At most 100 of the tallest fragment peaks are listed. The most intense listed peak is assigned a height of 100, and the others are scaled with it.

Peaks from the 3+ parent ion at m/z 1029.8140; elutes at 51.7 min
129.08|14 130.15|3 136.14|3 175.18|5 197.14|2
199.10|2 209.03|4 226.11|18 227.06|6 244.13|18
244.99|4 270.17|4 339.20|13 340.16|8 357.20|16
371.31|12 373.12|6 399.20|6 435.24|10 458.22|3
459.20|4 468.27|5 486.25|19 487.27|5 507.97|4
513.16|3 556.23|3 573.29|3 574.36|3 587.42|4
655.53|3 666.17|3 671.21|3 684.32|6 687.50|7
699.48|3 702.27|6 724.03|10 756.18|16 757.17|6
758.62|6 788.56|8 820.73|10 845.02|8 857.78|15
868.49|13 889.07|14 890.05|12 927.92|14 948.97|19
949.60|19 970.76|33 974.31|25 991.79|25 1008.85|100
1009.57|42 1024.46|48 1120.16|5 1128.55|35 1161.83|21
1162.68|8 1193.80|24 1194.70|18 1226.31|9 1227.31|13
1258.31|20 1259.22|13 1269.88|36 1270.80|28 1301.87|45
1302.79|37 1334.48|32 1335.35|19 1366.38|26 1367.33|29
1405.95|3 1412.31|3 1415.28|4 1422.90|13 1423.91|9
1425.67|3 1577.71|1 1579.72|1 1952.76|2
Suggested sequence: DKLESEMEDAYHEHQANLLRQDLM[Oxidation]R (99%)
Modifications: oxidation on M24
Calculated mass: 3086.4186 Da
Explained intensity: 38%
Bonds covered: 14 of 24
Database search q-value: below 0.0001
Protein match: Splicing factor, proline- and glutamine-rich (SFPQ, P23246)
Position in protein: 517-541
Order not fixed by the main ion series: M7-A10, Q15-Q21, L23-M24
Annotation: [(175.18, "y1+ +R"), (435.24, "y3+ +LM[Oxidation]"), (687.50, "y11++"), (756.18, "y12++ +H"), (820.73, "y13++ +E"), (889.07, "y14++ +H"), (970.76, "y15++ +Y"), (1193.80, "y19++"), (1258.31, "y20++ +E"), (1301.87, "y21++ +S"), (868.49, "y21+++"), (1366.38, "y22++ +E"), (1422.90, "y23++ +L"), (991.79, "y24+++ +K"), (244.13, "b2+ +DK"), (357.20, "b3+ +L"), (486.25, "b4+ +E"), (573.29, "b5+ +S"), (702.27, "b6+ +E"), (1577.71, "b13+"), (857.78, "b14++ +H"), (1269.88, "b21++"), (226.11, "b2-H2O+"), (339.20, "b3-H2O+"), (468.27, "b4-H2O+"), (556.23, "b5-NH3+"), (684.32, "b6-H2O+"), (458.22, "a4+"), (136.14, "Imm-Y"), (487.27, "b4+ iso1")]

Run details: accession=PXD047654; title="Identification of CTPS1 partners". The sample under study is from Homo sapiens. Experimental condition: strain: HEK293T; material: cells; extract: GFP-Trap immunoprecipitate, on-bead tryptic digest. Proteolytic enzyme: trypsin. Fragmentation by HCD; spectra measured on Orbitrap Fusion. Fragment tolerance: 0.5 m/z.